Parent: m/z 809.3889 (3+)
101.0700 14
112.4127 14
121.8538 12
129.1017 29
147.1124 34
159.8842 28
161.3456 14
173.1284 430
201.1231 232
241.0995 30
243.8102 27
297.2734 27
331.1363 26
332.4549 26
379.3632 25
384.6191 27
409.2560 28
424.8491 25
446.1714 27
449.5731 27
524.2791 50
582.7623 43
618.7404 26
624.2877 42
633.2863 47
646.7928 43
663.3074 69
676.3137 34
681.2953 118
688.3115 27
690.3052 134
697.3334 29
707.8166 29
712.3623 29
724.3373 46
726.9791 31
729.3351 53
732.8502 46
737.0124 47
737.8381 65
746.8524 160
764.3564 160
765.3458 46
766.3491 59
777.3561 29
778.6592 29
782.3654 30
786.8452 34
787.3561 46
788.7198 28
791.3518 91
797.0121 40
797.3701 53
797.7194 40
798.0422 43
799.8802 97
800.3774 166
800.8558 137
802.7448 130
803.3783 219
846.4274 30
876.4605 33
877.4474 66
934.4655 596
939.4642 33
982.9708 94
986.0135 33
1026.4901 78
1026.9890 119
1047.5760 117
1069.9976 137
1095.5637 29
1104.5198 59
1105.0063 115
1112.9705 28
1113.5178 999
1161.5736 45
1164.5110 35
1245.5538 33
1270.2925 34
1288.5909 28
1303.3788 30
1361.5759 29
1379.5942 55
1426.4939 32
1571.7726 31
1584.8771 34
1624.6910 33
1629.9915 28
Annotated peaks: y20++ = 1113.5178 | y8 = 934.4655 | a2 = 173.1284 | b2 = 201.1231 | p-H2O+++ = 803.3783 | b14++ = 746.8524 | y6 = 764.3564 | y19++ = 1069.9976 | b13++ = 690.3052 | y18++ iso1 = 1026.9890 | b13-H2O++ = 681.2953 | y20-NH3++ = 1105.0063 | y17++ = 982.9708 | y18++ = 1026.4901 | y5 = 663.3074 | y7 = 877.4474 | b14-H2O++ = 737.8381 | y20-H2O++ = 1104.5198 | b15-H2O++ = 766.3491 | b13 = 1379.5942 | y9++ = 524.2791 | b12++ = 633.2863 | y10 = 1161.5736 | b11++ = 582.7623 | b12-H2O++ = 624.2877 | b11 = 1164.5110 | y1 = 147.1124 | y16++ = 939.4642 | y1-H2O = 129.1017 | b13-H2O = 1361.5759 | Q immonium = 101.0700
Leading candidate: TVSSSSTRDDQTNIGLTC[Carbamidomethyl]QEVK
Estimated confidence: confident
Close rivals: -
Mods: carbamidomethylation on C18 | Elemental formula: C96H164N30O41S | Calculated mass: 2425.1391 Da | Precursor mass error: +2.4 ppm | Bond coverage: 13 of 21 | Residues the ladder does not order: T1-V2, T7-Q11, C18-V21

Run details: Conditions of this sample: run type: standard. The technique used to fragment the peptides was HCD. No biological sample was used; the peptides were synthesised.